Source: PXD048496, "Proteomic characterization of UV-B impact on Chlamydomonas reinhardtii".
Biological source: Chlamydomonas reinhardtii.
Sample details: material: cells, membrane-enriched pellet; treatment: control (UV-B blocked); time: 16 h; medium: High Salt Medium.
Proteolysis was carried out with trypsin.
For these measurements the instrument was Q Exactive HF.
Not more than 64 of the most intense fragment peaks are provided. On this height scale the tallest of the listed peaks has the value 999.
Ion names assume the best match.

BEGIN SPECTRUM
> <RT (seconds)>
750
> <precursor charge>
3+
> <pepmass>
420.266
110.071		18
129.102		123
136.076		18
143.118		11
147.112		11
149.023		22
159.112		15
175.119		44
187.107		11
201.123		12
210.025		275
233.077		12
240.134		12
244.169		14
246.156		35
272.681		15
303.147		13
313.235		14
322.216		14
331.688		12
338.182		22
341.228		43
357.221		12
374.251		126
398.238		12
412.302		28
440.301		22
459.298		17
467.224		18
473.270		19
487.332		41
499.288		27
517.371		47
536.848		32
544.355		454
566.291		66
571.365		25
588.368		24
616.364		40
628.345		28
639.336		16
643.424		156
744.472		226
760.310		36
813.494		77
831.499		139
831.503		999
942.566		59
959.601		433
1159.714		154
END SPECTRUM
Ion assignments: y1+ +R at 175.119, y2+ +A at 246.156, y3+ +K at 374.251, y4+ +I at 487.332, y4++ at 244.169, y5+ +G at 544.355, y5++ at 272.681, y6+ +V at 643.424, y6++ at 322.216, y7+ +T at 744.472, y8+ +S at 831.503, y9+ +K at 959.601, y10++ +L at 536.848, y11+ +S at 1159.714, b2+ +VS at 187.107, b6+ at 616.364, y3-NH3+ at 357.221, y8-H2O+ at 813.494, y9-NH3+ at 942.566, a2+ at 159.112, a6+ at 588.368, int. SL at 201.123
Leading candidate: VSLKSTVGIKAR
P(correct): 0.99
Modifications: none
Molecular formula: C55H103N17O16
Calculated mass: 1257.7769 Da
Backbone bonds with an ion: 11 of 11
Neutral mass: 1257.776 Da
Residues whose order the peaks leave open: none